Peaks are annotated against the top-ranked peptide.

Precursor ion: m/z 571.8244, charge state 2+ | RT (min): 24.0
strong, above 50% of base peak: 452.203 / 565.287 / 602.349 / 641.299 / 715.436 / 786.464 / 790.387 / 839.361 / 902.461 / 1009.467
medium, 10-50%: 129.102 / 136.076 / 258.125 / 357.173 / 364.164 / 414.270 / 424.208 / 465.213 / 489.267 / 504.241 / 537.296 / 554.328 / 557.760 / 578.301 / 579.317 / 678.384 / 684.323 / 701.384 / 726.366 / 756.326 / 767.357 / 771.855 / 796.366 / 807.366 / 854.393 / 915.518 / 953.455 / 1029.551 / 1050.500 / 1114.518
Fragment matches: 489.267: y4; 602.349: y5; 715.436: y6; 786.464: y7; 915.518: y8; 1029.551: y9; 357.173: b3; 129.102: y1-18
Interpretation: INEALLDQVK
Confidence in the match: secure, 99%
Mods: none; Elemental formula: C50H87N13O17; Calculated mass: 1141.6343 Da; Mass error: -0.0 ppm; Bond coverage: 6 of 9; Protein match: RNA helicase (PPAR00522_LOCUS5932, A0A7S0UVH6); Residues the ladder does not order: D7-K10

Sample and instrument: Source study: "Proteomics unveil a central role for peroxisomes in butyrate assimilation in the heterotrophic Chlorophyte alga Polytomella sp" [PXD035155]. In terms of species, the sample is from Polytomella sp. SAG 198.80. Experimental condition: strain: SAG 198.80; material: cells; medium: HBP medium with butyrate (1 gC/L); time: exponential growth phase. Protein cleavage by trypsin. Analysis was carried out on Q Exactive HF.